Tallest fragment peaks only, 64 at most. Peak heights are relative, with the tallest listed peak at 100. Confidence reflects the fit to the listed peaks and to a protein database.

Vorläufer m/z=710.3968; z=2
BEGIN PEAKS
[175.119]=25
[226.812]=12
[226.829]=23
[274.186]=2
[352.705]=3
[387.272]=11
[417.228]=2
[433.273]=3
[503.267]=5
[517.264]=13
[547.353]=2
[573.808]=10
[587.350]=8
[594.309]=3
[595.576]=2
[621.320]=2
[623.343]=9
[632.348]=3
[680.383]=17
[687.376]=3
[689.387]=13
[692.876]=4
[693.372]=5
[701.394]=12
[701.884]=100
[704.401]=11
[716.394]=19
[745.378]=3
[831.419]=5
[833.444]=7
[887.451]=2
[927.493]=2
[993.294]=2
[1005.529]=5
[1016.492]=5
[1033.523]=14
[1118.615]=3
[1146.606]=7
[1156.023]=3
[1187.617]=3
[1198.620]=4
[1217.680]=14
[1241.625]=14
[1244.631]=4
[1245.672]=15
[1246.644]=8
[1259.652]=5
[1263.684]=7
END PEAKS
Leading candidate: [+304.2071]-QRDEAEIVR [0.99]
Matched intensity: 67%
Backbone bonds with an ion: 7 of 8
From protein: Peptide methionine sulfoxide reductase MsrA (msrA, Q6MP12)
Position in protein: 139-147
Organism: Bdellovibrio bacteriovorus
Assignments:
BEGIN PEAKS
[175.119]=25 y1
[226.812]=12 ?
[226.829]=23 ?
[274.186]=2 y2
[352.705]=3 ?
[387.272]=11 y3
[417.228]=2 b4++
[433.273]=3 b1
[503.267]=5 ?
[517.264]=13 b6++
[547.353]=2 ?
[573.808]=10 b7++
[587.350]=8 y5
[594.309]=3 ?
[595.576]=2 ?
[621.320]=2 ?
[623.343]=9 b8++
[632.348]=3 ?
[680.383]=17 ?
[687.376]=3 b3-NH3
[689.387]=13 ?
[692.876]=4 ?
[693.372]=5 ?
[701.394]=12 p-H2O++
[701.884]=100 p-NH3++
[704.401]=11 b3
[716.394]=19 y6
[745.378]=3 ?
[831.419]=5 y7
[833.444]=7 b4
[887.451]=2 b5-NH3
[927.493]=2 ?
[993.294]=2 ?
[1005.529]=5 a6
[1016.492]=5 b6-NH3
[1033.523]=14 b6
[1118.615]=3 a7
[1146.606]=7 b7
[1156.023]=3 ?
[1187.617]=3 ?
[1198.620]=4 ?
[1217.680]=14 a8
[1241.625]=14 ?
[1244.631]=4 ?
[1245.672]=15 b8
[1246.644]=8 ?
[1259.652]=5 ?
[1263.684]=7 ?
END PEAKS

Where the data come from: The sample was taken from Bdellovibrio bacteriovorus HD100. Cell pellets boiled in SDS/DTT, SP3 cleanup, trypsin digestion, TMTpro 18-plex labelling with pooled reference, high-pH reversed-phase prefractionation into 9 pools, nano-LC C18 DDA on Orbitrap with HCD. The sample: strain: HD100 and K-12 MG1655; material: cell pellet; genotype: wild type; medium: Ca/HEPES buffer. Digest: trypsin. Data were collected on Orbitrap Fusion Lumos.